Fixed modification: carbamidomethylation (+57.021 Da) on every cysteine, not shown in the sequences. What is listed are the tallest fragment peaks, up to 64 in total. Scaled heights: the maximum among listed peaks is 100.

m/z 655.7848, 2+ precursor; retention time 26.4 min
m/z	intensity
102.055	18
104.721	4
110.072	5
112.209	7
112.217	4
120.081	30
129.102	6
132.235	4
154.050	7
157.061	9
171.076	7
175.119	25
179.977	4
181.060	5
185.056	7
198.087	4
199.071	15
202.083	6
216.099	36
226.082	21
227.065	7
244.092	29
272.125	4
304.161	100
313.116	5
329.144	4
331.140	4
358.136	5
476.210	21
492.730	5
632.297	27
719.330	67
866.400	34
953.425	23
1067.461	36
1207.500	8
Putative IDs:
1. NENSFSGVGDER (0.99)
Precursor mass error: +1.2 ppm
Cleavages seen: 8 of 11
Protein: YeeE/YedE family integral membrane protein (TPE_2674, S6A583)
Neutral mass: 1309.555 Da
Order taken from the database: N1-E2, G7-V8, G9-D10
Fragment ions: 304.161 [y2], 719.330 [y7], 216.099 [a2], 1067.461 [y10], 866.400 [y8], 120.081 [F immonium], 244.092 [b2], 632.297 [y6], 175.119 [y1], 953.425 [y9], 226.082 [b2-H2O], 476.210 [y4], 102.055 [E immonium], 227.065 [b2-NH3], 202.083 [int. NS], 358.136 [b3], 272.125 [int. VGD], 329.144 [int. GVGD]

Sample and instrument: The sample: organism: Treponema pedis; material: cell pellet. Proteolysis: trypsin. Acquired on Q Exactive.